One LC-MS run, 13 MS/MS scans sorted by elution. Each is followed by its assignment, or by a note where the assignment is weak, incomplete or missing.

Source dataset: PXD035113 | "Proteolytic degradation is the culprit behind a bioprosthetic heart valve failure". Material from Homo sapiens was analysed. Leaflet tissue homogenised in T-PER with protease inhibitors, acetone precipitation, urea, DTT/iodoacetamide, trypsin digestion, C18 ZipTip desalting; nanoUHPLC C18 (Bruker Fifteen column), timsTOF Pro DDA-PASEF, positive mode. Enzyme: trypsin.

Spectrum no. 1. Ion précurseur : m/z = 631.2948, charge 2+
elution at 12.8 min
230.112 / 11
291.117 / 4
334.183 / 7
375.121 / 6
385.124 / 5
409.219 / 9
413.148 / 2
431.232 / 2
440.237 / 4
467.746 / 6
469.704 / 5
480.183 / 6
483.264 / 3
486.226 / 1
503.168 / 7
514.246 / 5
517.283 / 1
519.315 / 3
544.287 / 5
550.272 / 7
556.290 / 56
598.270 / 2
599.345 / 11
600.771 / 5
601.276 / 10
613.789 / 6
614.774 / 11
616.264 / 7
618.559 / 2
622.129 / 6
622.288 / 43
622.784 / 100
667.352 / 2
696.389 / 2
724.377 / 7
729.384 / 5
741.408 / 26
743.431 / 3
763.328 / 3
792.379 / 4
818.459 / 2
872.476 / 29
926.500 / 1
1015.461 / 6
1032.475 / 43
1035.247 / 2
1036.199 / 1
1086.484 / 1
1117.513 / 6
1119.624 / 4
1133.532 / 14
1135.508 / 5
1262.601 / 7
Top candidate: QTC[Carbamidomethyl]MK[Carbamidomethyl]FYAR (75%)
Fragment matches:
m/z 230.112: b2
m/z 409.219: y3
m/z 503.168: b4-H2O
m/z 556.290: y4
m/z 622.288: parent-H2O^2+
m/z 622.784: parent-NH3^2+
m/z 724.377: y5-NH3
m/z 741.408: y5
m/z 1015.461: y7-NH3
m/z 1032.475: y7
m/z 1133.532: y8

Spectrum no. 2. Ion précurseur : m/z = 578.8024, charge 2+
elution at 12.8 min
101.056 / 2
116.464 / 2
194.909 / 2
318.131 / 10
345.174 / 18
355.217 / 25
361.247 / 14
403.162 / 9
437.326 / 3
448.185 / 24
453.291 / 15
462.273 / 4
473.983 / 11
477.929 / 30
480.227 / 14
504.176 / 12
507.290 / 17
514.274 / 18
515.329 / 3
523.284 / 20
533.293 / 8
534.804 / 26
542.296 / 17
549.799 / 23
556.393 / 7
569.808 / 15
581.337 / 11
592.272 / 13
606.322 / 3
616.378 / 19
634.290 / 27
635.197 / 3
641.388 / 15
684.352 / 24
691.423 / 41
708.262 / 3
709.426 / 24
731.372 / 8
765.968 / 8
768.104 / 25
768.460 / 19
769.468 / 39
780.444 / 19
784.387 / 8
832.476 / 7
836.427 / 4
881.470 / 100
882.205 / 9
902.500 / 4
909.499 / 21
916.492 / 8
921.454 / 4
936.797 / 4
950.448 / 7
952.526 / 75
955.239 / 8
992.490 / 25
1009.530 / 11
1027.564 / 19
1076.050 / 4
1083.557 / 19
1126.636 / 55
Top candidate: [Carbamidomethyl]-FAGDKGYLTK (30%)
Fragment matches:
m/z 355.217: y6^2+
m/z 361.247: y3
m/z 448.185: b4
m/z 462.273: int KGYL
m/z 507.290: y4-NH3
m/z 569.808: parent-H2O^2+
m/z 581.337: y5
m/z 691.423: y6-H2O
m/z 709.426: y6
m/z 881.470: y8
m/z 952.526: y9
m/z 992.490: b9-H2O

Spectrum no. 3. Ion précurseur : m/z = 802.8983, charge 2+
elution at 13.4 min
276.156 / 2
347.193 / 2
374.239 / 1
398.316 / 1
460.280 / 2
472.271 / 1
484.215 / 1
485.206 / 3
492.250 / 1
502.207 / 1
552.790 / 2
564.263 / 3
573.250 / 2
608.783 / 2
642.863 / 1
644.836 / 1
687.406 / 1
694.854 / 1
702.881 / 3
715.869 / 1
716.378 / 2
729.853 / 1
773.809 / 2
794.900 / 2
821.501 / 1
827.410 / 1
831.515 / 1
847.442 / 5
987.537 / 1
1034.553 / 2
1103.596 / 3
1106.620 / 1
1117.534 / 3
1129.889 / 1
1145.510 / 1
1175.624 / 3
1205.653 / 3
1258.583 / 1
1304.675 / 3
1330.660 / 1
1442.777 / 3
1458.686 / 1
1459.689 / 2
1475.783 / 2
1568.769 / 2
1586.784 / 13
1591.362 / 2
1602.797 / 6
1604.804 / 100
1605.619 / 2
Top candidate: EATEAAK[Carbamidomethyl]C[Carbamidomethyl]NLLAEK (40%)
Fragment matches:
m/z 276.156: y2
m/z 347.193: y3
m/z 460.280: y4
m/z 502.207: b5
m/z 564.263: b10-H2O^2+
m/z 573.250: b6
m/z 687.406: y6
m/z 729.853: b13^2+
m/z 847.442: y7
m/z 1103.596: y9
m/z 1117.534: a10
m/z 1145.510: b10
m/z 1458.686: b13
m/z 1604.804: parent

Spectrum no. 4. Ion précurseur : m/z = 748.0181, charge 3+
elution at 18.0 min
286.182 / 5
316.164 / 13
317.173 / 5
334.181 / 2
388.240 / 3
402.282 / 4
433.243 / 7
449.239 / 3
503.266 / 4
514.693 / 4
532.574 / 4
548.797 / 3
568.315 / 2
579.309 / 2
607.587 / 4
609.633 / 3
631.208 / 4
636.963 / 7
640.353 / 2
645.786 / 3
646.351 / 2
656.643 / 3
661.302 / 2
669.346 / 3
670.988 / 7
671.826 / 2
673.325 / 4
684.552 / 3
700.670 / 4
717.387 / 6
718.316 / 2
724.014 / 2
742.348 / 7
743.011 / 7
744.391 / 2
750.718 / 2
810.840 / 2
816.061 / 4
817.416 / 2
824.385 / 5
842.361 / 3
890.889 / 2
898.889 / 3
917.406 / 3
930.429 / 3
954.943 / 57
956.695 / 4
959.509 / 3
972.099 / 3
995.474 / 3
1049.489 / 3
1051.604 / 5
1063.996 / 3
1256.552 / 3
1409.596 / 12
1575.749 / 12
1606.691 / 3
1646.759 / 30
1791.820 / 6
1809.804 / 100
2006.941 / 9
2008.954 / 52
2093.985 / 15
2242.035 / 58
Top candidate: FSVVYAKC[Carbamidomethyl]DS[Dehydrated]SPDSAEDVRK (10%) / FSVVYAKC[Carbamidomethyl]DSS[Dehydrated]PDSAEDVRK (10%) / FSVVYAKC[Carbamidomethyl]DSSPDS[Dehydrated]AEDVRK (5%) / FSVVYAKC[Carbamidomethyl]D[Dehydrated]SSPDSAEDVRK (5%)
Same sequence; the site is what is uncertain.
Fragment matches (best match):
m/z 286.182: y2-NH3
m/z 316.164: b3-H2O
m/z 334.181: b3
m/z 402.282: y3
m/z 433.243: b4
m/z 449.239: int SVVY
m/z 636.963: y17^3+
m/z 646.351: y5
m/z 717.387: y6
m/z 742.348: parent-NH3^3+
m/z 954.943: y17^2+
m/z 995.474: y18-H2O^2+
m/z 1646.759: y15
m/z 1809.804: y16
m/z 2242.035: parent

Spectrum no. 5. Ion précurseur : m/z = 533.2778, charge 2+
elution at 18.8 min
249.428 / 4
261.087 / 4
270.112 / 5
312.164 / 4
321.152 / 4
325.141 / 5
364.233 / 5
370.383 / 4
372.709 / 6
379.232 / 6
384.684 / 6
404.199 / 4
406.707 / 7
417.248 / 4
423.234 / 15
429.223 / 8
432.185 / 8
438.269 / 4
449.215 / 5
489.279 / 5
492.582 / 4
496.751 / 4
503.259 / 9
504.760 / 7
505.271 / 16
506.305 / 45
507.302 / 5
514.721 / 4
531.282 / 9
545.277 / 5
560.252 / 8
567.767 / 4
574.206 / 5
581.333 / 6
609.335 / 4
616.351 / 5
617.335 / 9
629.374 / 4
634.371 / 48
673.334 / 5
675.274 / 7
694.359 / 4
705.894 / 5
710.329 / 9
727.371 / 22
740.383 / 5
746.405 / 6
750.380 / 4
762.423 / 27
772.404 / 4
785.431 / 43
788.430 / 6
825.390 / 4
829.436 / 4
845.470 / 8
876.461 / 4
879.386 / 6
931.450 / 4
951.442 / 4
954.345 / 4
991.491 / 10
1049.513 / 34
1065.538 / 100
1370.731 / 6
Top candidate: GYT[Dehydrated]QQLAFR (90%)
Intensity explained: 45%
Fragment matches:
m/z 423.234: y7^2+
m/z 432.185: b4
m/z 489.279: y4-NH3
m/z 504.760: y8^2+
m/z 506.305: y4
m/z 560.252: b5
m/z 617.335: y5-NH3
m/z 634.371: y5
m/z 673.334: b6
m/z 762.423: y6
m/z 845.470: y7
m/z 991.491: y8-NH3
m/z 1065.538: parent

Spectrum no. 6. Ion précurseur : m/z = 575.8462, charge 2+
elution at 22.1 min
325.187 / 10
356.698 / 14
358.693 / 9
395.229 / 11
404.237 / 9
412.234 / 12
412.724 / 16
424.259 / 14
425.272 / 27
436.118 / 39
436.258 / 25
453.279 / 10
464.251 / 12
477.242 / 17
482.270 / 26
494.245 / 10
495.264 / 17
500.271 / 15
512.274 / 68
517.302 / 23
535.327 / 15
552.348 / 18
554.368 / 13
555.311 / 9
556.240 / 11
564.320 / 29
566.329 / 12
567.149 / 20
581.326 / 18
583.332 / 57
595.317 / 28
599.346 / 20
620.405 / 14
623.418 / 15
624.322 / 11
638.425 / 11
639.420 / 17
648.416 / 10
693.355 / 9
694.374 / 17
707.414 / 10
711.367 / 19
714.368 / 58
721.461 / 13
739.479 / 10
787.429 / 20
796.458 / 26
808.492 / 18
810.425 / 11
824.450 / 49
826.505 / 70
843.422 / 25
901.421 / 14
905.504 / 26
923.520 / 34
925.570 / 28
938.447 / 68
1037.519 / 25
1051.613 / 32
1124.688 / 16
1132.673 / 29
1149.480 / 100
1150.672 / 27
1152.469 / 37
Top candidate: no peptide assigned

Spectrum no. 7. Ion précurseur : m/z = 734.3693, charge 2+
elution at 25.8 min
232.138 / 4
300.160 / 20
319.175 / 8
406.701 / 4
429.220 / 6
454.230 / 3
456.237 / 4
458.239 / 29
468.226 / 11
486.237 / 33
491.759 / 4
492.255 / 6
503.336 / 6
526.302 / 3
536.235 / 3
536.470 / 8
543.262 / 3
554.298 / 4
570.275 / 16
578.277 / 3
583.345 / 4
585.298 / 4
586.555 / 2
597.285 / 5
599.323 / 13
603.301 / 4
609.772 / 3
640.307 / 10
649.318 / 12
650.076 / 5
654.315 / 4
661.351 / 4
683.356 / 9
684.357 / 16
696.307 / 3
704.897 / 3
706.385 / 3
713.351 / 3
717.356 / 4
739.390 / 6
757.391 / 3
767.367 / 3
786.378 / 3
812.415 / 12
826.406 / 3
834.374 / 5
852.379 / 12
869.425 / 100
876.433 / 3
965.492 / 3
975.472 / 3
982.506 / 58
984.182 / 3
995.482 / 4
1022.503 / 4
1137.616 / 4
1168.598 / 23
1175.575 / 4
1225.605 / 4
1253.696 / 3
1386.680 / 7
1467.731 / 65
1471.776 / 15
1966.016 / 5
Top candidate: LGEWVGLC[Carbamidomethyl]KIDR plus a sodium ion in place of a proton (+21.982 Da), site not determined (90%)
Species: Homo sapiens
Fragment matches:
m/z 300.160: b3
m/z 458.239: a4
m/z 468.226: b4-H2O
m/z 486.237: b4
m/z 491.759: y8^2+
m/z 585.298: b5
m/z 640.307: y10-H2O^2+
m/z 649.318: y10^2+
m/z 696.307: y5-NH3
m/z 713.351: y5
m/z 826.406: y6
m/z 965.492: y8-NH3
m/z 982.506: y8
m/z 1168.598: y9
m/z 1467.731: parent

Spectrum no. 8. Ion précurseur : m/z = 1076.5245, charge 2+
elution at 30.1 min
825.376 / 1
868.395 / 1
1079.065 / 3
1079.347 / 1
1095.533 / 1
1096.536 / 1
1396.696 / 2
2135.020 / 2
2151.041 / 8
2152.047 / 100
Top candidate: YAASSYLSLTPEQWKS[Formyl]HR (20%) / YAASSYLSLTPEQWK[Formyl]SHR (15%)
Same sequence; the site is what is uncertain.
Fragment matches (best match):
m/z 825.376: b8-H2O
m/z 1095.533: y8
m/z 1096.536: y8 isotope
m/z 1396.696: y11
m/z 2152.047: parent

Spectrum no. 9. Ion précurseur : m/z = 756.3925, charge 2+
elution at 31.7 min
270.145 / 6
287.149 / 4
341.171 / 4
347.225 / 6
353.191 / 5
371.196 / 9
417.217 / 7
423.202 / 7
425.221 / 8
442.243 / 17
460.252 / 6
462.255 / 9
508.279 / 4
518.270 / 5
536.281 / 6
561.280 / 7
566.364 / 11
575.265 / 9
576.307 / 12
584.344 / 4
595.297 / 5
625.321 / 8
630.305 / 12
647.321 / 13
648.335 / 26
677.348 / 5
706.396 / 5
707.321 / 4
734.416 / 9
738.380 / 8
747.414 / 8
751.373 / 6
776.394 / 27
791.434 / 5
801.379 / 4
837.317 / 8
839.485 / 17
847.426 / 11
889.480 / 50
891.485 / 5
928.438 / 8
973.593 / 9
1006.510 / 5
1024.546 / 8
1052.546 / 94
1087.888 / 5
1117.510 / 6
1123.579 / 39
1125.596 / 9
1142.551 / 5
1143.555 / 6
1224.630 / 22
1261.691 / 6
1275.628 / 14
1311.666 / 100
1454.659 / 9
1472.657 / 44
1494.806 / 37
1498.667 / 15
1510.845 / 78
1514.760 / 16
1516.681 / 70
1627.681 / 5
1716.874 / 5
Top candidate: SISTAYLQWS[Formyl]SLK (75%) / SISTAYLQWSS[Formyl]LK (15%)
Same sequence; the site is what is uncertain.
Fragment matches (best match):
m/z 270.145: b3-H2O
m/z 347.225: y3
m/z 371.196: b4-H2O
m/z 462.255: y4
m/z 518.270: y8-NH3^2+
m/z 647.321: y11-H2O^2+
m/z 648.335: y5
m/z 776.394: y6
m/z 847.426: b8-NH3
m/z 889.480: y7
m/z 1052.546: y8
m/z 1123.579: y9
m/z 1224.630: y10
m/z 1311.666: y11

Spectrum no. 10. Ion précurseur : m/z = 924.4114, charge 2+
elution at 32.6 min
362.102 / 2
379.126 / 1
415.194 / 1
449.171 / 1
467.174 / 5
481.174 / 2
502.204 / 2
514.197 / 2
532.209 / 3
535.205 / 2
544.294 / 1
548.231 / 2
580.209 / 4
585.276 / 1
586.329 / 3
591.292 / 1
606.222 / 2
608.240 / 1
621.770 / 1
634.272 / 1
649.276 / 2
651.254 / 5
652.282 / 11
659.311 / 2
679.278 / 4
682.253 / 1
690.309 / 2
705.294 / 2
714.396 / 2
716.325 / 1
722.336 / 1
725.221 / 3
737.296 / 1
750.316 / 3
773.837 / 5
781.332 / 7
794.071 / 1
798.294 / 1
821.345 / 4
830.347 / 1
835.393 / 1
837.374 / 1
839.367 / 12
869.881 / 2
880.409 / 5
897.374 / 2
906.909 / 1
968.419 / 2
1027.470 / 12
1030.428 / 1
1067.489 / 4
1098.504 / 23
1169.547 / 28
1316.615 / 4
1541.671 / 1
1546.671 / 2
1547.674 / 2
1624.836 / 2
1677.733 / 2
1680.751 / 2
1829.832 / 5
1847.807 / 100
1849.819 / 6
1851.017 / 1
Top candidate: AVMDDFAAFVEK[Carbamidomethyl]C[Carbamidomethyl]C[Carbamidomethyl]K (70%)
Fragment matches:
m/z 362.102: int MDD
m/z 449.171: int DDFA
m/z 467.174: y3
m/z 514.197: b5-H2O
m/z 532.209: b5
m/z 585.276: y9^2+
m/z 679.278: b6
m/z 716.325: y11^2+
m/z 750.316: b7
m/z 773.837: y12^2+
m/z 781.332: y5
m/z 821.345: b8
m/z 830.347: y13-H2O^2+
m/z 839.367: y13^2+
m/z 880.409: y6
m/z 968.419: b9
m/z 1027.470: y7
m/z 1067.489: b10
m/z 1098.504: y8
m/z 1169.547: y9
m/z 1316.615: y10
m/z 1541.671: b13
m/z 1546.671: y12
m/z 1547.674: y12 isotope
m/z 1847.807: parent

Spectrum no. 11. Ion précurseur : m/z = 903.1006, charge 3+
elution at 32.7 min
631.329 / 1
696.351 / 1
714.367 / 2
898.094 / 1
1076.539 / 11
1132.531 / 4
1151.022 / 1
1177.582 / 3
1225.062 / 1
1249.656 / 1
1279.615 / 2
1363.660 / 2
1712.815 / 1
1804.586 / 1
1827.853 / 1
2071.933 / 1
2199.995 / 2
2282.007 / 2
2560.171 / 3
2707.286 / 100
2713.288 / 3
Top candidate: [Carbamidomethyl]-LVRPEVDVMC[Carbamidomethyl]TAFHDNEETFLK (30%)
Fragment matches:
m/z 1132.531: y9
m/z 1151.022: b19^2+
m/z 1279.615: y10
m/z 1712.815: b14
m/z 1827.853: b15
m/z 2199.995: b18
m/z 2282.007: y19
m/z 2707.286: parent

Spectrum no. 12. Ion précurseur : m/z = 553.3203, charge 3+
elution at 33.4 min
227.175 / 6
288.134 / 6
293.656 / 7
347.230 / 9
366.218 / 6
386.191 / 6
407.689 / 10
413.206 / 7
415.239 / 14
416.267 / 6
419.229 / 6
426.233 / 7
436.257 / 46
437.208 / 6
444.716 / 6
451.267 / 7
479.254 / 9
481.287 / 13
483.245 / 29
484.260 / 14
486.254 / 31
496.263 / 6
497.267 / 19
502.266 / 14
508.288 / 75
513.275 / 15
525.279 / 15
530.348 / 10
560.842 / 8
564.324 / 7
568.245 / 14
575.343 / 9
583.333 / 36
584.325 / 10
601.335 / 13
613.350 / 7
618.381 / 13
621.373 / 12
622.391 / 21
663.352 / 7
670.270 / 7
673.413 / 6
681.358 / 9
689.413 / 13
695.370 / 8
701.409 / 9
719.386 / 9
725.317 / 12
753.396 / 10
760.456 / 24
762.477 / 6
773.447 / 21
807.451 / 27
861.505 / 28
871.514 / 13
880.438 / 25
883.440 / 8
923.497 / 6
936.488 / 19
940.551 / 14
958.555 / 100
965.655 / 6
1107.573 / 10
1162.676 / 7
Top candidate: PVAFSVVPTAATAVSLK (90%)
Intensity explained: 27%
Fragment matches:
m/z 347.230: y3
m/z 415.239: b4
m/z 484.260: b5-H2O
m/z 502.266: b5
m/z 601.335: b6
m/z 618.381: y6
m/z 689.413: y7
m/z 760.456: y8
m/z 861.505: y9
m/z 940.551: y10-H2O
m/z 958.555: y10

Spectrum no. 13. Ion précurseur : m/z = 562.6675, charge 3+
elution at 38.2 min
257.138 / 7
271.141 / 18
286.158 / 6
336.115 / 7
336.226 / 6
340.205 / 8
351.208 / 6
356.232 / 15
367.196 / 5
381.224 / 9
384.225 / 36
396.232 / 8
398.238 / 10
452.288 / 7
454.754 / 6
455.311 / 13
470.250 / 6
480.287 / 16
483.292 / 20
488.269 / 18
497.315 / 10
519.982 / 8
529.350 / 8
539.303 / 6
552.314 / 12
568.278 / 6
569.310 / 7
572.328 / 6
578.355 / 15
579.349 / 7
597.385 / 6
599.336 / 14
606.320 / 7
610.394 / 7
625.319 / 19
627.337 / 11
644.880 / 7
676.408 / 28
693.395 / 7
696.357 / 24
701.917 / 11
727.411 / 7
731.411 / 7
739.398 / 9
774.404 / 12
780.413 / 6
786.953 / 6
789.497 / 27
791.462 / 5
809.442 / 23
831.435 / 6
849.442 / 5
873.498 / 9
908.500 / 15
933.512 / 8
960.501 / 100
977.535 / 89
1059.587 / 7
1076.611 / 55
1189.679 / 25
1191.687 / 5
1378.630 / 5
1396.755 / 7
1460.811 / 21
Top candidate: no reliable match